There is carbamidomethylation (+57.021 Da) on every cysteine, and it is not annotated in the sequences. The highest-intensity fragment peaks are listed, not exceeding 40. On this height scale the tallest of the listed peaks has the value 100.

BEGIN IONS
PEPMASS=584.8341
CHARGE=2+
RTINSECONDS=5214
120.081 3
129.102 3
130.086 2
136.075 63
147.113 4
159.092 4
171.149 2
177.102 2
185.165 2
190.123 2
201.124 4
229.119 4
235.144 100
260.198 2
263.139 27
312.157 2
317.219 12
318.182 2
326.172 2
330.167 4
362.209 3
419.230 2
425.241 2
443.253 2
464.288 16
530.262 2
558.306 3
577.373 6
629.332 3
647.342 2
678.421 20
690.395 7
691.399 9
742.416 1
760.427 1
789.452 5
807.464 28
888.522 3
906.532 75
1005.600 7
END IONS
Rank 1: YVVETLFGLK
Match confidence: confident
Elemental formula: C57H89N11O15; Calculated mass: 1167.6540 Da; Precursor mass error: -0.3 ppm; Share of listed intensity explained: 90%; Backbone bonds with an ion: 9 of 9; Taxon: Pisum sativum; Measured neutral mass: 1167.654 Da
Peak assignments:
a(2): 235.144
y(8): 906.532
immonium Y: 136.075
y(7): 807.464
b(2): 263.139
y(6): 678.421
y(4): 464.288
y(3): 317.219
y(9): 1005.600
y(5): 577.373
y(7)-H2O: 789.452
int. VE: 229.119
int. VE-CO: 201.124
int. VET: 330.167
y(1): 147.113
immonium F: 120.081
y(8)-H2O: 888.522
b(3): 362.209
y(1)-H2O: 129.102
int. VET-H2O: 312.157
y(2): 260.198
int. VETL: 443.253
y(1)-NH3: 130.086
int. LFG: 318.182
int. TLFG: 419.230

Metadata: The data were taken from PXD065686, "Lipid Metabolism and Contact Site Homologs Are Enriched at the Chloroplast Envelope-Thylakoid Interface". The sample derives from Lathyrus oleraceus. Recorded for this sample: material: chloroplast membrane fraction; extract: sucrose gradient membrane fraction, in-gel tryptic digest. Enzyme: trypsin. These spectra were measured on Orbitrap Eclipse.